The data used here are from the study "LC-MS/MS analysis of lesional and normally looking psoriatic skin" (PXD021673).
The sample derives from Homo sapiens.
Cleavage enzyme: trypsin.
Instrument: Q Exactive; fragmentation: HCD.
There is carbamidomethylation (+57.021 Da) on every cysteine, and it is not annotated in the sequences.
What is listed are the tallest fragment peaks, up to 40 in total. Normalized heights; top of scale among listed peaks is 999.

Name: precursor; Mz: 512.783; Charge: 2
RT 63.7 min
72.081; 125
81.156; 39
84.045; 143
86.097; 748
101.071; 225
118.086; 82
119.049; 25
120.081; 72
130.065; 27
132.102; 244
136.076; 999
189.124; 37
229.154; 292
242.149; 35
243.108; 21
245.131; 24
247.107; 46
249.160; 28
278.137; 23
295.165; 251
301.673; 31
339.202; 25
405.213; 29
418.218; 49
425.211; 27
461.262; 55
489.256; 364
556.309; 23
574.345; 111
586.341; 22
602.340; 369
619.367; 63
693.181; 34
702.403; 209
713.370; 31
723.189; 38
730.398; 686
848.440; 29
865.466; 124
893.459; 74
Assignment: RFNALQYL [confident]
Elemental formula: C48H73N13O12; Bond coverage: 5 of 7; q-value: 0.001; Protein match: Lumican (LUM, P51884); Position in protein: 227-234; Order not fixed by the main ion series: R1-N3
Explained peaks: 84.05 = immonium Q-17 | 86.10 = immonium L/I | 101.07 = immonium Q | 120.08 = immonium F | 132.10 = y1 | 136.08 = immonium Y | 242.15 = LQ internal | 245.13 = b4^2 | 295.17 = y2 | 301.67 = b5^2 | 405.21 = y3-18 | 418.22 = b3 | 461.26 = a4 | 489.26 = b4 | 574.35 = a5 | 602.34 = b5 | 702.40 = a6 | 713.37 = b6-17 | 730.40 = b6 | 865.47 = a7 | 893.46 = b7